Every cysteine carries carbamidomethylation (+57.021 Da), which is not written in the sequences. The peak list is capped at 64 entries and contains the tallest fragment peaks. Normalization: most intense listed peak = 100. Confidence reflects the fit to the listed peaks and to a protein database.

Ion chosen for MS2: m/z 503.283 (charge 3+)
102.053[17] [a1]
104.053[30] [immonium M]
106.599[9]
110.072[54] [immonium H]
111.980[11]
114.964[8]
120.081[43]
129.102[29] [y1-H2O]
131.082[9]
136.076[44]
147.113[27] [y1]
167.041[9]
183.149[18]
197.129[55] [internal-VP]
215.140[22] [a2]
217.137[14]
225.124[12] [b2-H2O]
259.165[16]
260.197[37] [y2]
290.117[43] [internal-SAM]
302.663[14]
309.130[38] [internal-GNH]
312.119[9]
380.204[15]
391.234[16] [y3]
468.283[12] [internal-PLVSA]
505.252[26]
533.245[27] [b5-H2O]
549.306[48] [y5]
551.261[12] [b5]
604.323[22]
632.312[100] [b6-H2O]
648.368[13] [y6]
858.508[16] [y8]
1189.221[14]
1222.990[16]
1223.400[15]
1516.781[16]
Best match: ELGNHVPLVSAMLK, probability 0.99
Modified residues: none
Molecular formula: C67H114N18O19S
Calculated mass: 1506.8228 Da
Explained intensity: 65%
Bonds covered: 7 of 13
Neutral mass: 1506.827 Da

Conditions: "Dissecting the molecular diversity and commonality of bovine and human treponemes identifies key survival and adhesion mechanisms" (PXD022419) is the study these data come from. Digestion of the proteins employed trypsin. Analysis was carried out on Q Exactive.